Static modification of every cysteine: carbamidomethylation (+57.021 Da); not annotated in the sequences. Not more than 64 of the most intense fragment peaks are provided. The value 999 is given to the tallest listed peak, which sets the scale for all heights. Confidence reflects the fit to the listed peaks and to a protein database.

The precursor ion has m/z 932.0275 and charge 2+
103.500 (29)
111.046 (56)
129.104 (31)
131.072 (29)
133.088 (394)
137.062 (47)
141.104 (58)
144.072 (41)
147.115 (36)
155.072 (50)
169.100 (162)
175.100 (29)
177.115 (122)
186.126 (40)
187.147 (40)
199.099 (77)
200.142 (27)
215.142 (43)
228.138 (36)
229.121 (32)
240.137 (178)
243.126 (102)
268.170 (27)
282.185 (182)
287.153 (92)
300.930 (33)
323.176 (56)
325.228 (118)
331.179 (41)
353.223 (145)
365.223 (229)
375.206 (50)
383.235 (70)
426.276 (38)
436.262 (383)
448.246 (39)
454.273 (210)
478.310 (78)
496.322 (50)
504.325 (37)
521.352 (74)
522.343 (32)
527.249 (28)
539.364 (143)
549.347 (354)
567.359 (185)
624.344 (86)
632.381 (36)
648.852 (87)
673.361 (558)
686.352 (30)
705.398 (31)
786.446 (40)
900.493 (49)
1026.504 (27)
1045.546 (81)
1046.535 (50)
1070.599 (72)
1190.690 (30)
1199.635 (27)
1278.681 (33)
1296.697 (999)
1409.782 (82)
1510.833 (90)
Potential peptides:
1. APALTIPEGLNIPQTAEK (confident)
Modifications: none; Calculated mass: 1862.0149 Da; Precursor mass error: +13.7 ppm; Share of listed intensity explained: 70%; Backbone bonds with an ion: 12 of 17; Precursor neutral mass: 1862.040 Da; Stretches of unproven order: A1-P2, G9-L10, P13-Q14, T15-E17
Interpreted peaks: 147.115 = y1 +K; 448.246 = y4 +TAE; 673.361 = y6 +PQ; 786.446 = y7 +I; 900.493 = y8 +N; 1070.599 = y10 +GL; 1199.635 = y11 +E; 1296.697 = y12 +P; 648.852 = y12++; 1409.782 = y13 +I; 705.398 = y13++; 1510.833 = y14 +T; 169.100 = b2 +AP; 240.137 = b3 +A; 353.223 = b4 +L; 454.273 = b5 +T; 567.359 = b6 +I; 1190.690 = b12; 129.104 = y1-H2O; 1278.681 = y12-H2O; 436.262 = b5-H2O; 549.347 = b6-H2O; 141.104 = a2; 325.228 = a4; 426.276 = a5; 539.364 = a6; 187.147 = int LT-CO; 200.142 = int LN-CO; 215.142 = int LT; 228.138 = int LN; 282.185 = int PAL; 383.235 = int PALT; 496.322 = int PALTI; 527.249 = int PQTAE; 624.344 = int PEGLNI

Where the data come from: Recorded for this sample: material: bacterial cells; medium: meat simulation medium; time: exponential growth phase. Cleaved with trypsin. Instrument = Q Exactive HF-X; fragmentation = HCD.